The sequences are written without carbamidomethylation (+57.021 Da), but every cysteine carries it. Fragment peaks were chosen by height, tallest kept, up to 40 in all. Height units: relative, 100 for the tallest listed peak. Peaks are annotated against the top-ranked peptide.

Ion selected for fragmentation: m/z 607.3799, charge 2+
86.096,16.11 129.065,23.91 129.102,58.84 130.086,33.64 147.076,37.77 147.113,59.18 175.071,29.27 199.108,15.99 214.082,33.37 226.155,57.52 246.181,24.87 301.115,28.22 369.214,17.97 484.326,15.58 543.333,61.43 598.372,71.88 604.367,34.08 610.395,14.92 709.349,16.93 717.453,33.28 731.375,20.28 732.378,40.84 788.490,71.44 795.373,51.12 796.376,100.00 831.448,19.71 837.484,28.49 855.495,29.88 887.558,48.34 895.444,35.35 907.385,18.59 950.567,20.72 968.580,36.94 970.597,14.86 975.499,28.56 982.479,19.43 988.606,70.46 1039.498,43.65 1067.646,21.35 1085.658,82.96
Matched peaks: 147.113 is y1; 246.181 is y2; 604.367 is y6; 717.453 is y7; 788.490 is y8; 887.558 is y9; 988.606 is y10; 1085.658 is y11; 543.333 is y11^2; 226.155 is b2; 610.395 is b6; 855.495 is b9; 968.580 is b10; 1067.646 is b11; 129.102 is y1-H2O; 130.086 is y1-NH3; 970.597 is y10-H2O; 837.484 is b9-H2O; 950.567 is b10-H2O; 598.372 is p-H2O^2; 199.108 is internal-PT; 369.214 is internal-PTVA; 86.096 is immonium L/I
Best hit: KPTVAISASLVK
Reliability: near certain, 99%
Not ruled out: nothing close
PTMs: none | Formula: C55H100N14O16 | Calculated mass: 1212.7442 Da | Backbone bonds with an ion: 9 of 11 | From protein: Elongation factor Ts, mitochondrial (EFTS, A0A9D4YQ80) | Location: 835-846 | Species: Pisum sativum | Order not fixed by the main ion series: S7-S9

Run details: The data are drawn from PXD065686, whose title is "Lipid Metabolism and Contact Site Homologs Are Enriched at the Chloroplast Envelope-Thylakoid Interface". The sample was obtained from Lathyrus oleraceus. The sample: material: chloroplast membrane fraction; extract: sucrose gradient membrane fraction, in-gel tryptic digest. The digest was prepared with trypsin. Analysis was carried out on Orbitrap Eclipse.